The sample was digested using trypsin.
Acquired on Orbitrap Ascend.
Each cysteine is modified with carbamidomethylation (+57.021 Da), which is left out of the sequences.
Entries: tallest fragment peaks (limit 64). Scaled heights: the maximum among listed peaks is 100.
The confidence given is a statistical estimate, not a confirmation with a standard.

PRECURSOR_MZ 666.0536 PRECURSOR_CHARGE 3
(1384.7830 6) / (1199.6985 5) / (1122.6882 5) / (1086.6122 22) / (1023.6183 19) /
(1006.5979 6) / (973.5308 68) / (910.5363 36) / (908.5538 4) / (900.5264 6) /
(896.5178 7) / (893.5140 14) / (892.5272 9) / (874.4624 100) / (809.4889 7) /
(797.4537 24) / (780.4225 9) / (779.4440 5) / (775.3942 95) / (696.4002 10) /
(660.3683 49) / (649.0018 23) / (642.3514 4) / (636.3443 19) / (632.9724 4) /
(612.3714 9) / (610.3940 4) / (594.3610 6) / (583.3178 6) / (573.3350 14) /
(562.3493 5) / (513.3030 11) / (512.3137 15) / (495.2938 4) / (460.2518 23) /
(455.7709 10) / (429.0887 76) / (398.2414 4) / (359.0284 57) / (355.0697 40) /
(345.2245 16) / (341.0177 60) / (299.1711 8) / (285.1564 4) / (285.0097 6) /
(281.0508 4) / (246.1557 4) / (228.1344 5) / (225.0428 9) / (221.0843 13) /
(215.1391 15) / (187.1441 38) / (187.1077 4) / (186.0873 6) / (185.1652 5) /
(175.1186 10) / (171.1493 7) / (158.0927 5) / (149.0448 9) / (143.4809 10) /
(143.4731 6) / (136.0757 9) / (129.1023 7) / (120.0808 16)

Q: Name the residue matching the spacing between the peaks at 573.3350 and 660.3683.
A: A difference of 87.0333 is observed; it matches serine (S), residue mass 87.0320.

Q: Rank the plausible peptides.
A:
1. TILNAVGQILVVDSLDVAR (almost certain, 99%)

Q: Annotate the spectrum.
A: {"y1-NH3": 158.0927, "y1": 175.1186, "internal NA": 186.0873, "a2": 187.1441, "b2": 215.1391, "internal LN": 228.1344, "y2": 246.1557, "internal NAV": 285.1564, "internal LNA": 299.1711, "y3": 345.2245, "internal LNAV": 398.2414, "y4": 460.2518, "b5-H2O": 495.2938, "b5": 513.3030, "y5": 573.3350, "b6-H2O": 594.3610, "b6": 612.3714, "y6-H2O": 642.3514, "y6": 660.3683, "y7": 775.3942, "b8-H2O": 779.4440, "b8-NH3": 780.4225, "b8": 797.4537, "y8": 874.4624, "b9-H2O": 892.5272, "b9-NH3": 893.5140, "b9": 910.5363, "y9": 973.5308, "b10-NH3": 1006.5979, "b10": 1023.6183, "y10": 1086.6122, "b11": 1122.6882, "y11": 1199.6985, "y13": 1384.7830}

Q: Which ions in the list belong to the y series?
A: y1, y2, y3, y4, y5, y6, y7, y8, y9, y10, y11 and y13.